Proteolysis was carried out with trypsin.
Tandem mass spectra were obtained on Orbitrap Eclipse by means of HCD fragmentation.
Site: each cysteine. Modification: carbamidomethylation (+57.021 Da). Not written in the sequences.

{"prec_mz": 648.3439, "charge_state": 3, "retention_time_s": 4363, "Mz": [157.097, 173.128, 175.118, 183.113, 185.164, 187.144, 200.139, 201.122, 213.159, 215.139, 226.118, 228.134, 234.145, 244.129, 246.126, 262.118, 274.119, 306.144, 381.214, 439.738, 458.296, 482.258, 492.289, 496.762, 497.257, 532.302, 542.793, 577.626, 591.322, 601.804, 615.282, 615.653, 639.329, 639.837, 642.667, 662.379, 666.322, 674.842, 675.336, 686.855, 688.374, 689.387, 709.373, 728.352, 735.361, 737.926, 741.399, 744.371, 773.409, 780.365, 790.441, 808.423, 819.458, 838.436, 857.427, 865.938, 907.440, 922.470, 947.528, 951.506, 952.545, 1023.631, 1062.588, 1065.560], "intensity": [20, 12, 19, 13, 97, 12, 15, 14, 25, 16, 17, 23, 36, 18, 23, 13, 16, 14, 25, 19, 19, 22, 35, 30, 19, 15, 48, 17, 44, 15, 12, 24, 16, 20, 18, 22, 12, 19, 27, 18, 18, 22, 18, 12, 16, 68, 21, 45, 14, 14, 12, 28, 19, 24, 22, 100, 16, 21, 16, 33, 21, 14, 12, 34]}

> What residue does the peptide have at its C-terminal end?
Lysine, K.

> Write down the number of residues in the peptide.
Peptide length = 17 residues.

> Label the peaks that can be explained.
a_2 185.164
int(IT-CO) 187.144
int(NL-CO) 200.139
b_2 213.159
int(IT) 215.139
int(NL) 228.134
y_2 234.145
int(DK) 244.129
y_3 381.214
b_8^2 439.738
y_4 482.258
b_9^2 496.762
y_15^3 577.626
y_10^2 601.804
prec-NH3^3 642.667
b_12-NH3^2 666.322
b_12^2 674.842
y_12^2 686.855
y_13-H2O^2 735.361
y_13^2 744.371
b_14-NH3^2 773.409
y_14^2 808.423
y_7 838.436
y_15-NH3^2 857.427
y_15^2 865.938
y_16^2 922.470
y_8 951.506
y_9 1065.560

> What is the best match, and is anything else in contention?
VIDKN(deam)GIHNLENITFSK, 98%